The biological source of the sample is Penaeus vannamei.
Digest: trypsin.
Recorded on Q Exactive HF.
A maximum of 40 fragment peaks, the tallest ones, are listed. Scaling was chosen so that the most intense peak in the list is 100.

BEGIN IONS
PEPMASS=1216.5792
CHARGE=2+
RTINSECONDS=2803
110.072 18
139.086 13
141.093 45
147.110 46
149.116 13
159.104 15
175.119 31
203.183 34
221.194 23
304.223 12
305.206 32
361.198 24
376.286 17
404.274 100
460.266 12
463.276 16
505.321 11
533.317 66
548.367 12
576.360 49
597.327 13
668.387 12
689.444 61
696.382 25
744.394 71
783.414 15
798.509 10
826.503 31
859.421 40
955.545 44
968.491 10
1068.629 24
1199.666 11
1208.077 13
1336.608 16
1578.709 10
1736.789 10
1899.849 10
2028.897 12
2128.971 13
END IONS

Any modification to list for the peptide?
Yes, it bears an iTRAQ 8-plex tag on the N-terminus.

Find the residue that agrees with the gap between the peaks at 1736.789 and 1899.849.
gap=163.060; residue=tyrosine (Y); residue mass=163.063

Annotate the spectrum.
y1+: 175.119
y2+: 361.198
y3+: 460.266
y4+: 597.327
y5+: 744.394
y6+: 859.421
y11+: 1336.608
y13+: 1578.709
y15+: 1736.789
y16+: 1899.849
y17+: 2028.897
b1+: 404.274
b2+: 533.317
b3+: 696.382
b4+: 783.414
b6+: 968.491
a1+: 376.286
a2+: 505.321
a3+: 668.387
precursor-NH3++: 1208.077
immonium H: 110.072

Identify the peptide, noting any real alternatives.
(itraq8)-VEYSANQGSFADDFHVWR
Conf.: 0.99

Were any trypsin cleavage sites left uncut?
Count: 0.